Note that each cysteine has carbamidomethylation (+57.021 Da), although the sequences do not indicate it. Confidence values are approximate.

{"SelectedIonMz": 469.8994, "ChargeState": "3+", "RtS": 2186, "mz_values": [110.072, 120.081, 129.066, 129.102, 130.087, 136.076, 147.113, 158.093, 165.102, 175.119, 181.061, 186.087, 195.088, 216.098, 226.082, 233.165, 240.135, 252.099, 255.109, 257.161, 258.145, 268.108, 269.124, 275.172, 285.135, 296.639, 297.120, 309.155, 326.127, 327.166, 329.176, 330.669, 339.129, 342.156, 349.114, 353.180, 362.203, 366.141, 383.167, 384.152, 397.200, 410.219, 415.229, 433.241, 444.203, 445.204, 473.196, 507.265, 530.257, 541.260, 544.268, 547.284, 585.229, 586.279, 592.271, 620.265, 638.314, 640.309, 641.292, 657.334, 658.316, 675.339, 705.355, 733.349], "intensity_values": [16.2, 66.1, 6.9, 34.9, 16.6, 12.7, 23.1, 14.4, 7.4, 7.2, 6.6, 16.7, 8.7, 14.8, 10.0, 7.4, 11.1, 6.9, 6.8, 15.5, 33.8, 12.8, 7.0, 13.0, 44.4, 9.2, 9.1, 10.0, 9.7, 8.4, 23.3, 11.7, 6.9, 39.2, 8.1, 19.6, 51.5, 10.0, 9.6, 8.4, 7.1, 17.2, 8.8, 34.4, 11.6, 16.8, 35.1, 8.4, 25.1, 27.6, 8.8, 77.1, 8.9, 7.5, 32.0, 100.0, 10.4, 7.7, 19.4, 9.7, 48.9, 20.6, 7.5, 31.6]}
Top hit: FHGMFLQNASQK
ID confidence: very high
Modified residues: none | Elemental formula: C63H94N18O17S | Monoisotopic mass: 1406.6765 Da | Error: -0.1 ppm | From protein: TAF5-like RNA polymerase II p300/CBP-associated factor-associated factor 65 kDa subunit 5L (TAF5L, O75529) | Measured neutral mass: 1406.676 Da | Residues whose order the peaks leave open: F1-H2
Fragment ions: imm H = 110.07; imm F = 120.08; y1-H2O = 129.10; y1-NH3 = 130.09; y1 = 147.11; internal NA-CO = 158.09; internal NA = 186.09; internal HG = 195.09; internal SQ = 216.10; y2-H2O = 257.16; y2-NH3 = 258.15; y2 = 275.17; b2 = 285.14; internal HGM = 326.13; b3 = 342.16; y3 = 362.20; y4-H2O = 415.23; y4 = 433.24; a4 = 445.20; b4 = 473.20; y5-NH3 = 530.26; y5 = 547.28; a5 = 592.27; b5 = 620.27; y6-H2O = 657.33; y6-NH3 = 658.32; y6 = 675.34; a6 = 705.36; b6 = 733.35

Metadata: Source species: Homo sapiens. The protein sample was treated with trypsin for digestion. The data were collected using HCD fragmentation.